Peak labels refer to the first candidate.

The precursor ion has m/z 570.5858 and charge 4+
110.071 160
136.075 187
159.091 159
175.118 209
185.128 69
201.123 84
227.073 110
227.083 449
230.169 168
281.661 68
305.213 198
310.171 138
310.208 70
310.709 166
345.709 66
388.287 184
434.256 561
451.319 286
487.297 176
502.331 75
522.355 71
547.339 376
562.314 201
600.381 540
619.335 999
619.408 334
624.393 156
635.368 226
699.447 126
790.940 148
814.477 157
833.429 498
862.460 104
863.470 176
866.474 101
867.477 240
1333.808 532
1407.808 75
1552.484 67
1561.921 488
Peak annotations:
mz,ion
175.12,y1
487.30,y4
600.38,y5
699.45,y6
814.48,y7
1333.81,y9
1561.92,y11
434.26,b1
562.31,b2
619.34,b3
833.43,b5
790.94,b9^2+
185.13,int. LA
201.12,int. LS
635.37,int. SK(+304.21)D
305.21,cleaved tag
Likeliest peptide: (+304.21)-EQGVDLSK(+304.21)DVLALQR - 0.99
Formula: C87[13C]14H173N23[15N]4O31 | Precursor error: -0.0 ppm | Intensity explained: 57% | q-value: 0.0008 | Precursor neutral mass: 2278.314 Da | Stretches of unproven order: S7-K8, A12-Q14

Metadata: Proteolysis: trypsin. Instrument = Orbitrap Exploris 480. Multiply charged fragments may be listed at their singly charged m/z, since the data were charge-deconvoluted.